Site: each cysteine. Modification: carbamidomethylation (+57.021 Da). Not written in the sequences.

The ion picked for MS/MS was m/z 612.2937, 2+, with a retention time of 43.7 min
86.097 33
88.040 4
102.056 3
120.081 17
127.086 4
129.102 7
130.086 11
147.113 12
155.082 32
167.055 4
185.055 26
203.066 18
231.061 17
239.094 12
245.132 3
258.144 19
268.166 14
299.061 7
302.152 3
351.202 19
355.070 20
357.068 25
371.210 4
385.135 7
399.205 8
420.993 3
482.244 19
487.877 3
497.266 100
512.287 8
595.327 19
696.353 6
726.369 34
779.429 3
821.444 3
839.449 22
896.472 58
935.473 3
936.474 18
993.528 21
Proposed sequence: DDPGLMLMGFK (prob. 99%)
PTMs: none; Monoisotopic mass: 1222.5726 Da; Share of listed intensity explained: 76%; Species: Homo sapiens; Order taken from the database: G9-F10
Peak assignments:
mz,ion
86.097,Imm-L/I
88.040,a1
120.081,Imm-F
127.086,PG-CO internal
129.102,y1-H2O
130.086,y1-NH3
147.113,y1
155.082,PG internal
203.066,a2
231.061,b2
245.132,LM internal
268.166,PGL internal
302.152,GLM internal
351.202,y3
385.135,b4
399.205,PGLM internal
482.244,y4
497.266,y9^2
512.287,PGLML internal
595.327,y5
726.369,y6
839.449,y7
896.472,y8
993.528,y9

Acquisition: The sample was taken from Homo sapiens. Sample details: run type: fraction series; strain: Hep3B; material: cells; health: hepatocellular carcinoma; method: Q Exactive, data-dependent LC-MS/MS; fraction: fraction 8. Ions fragmented via HCD.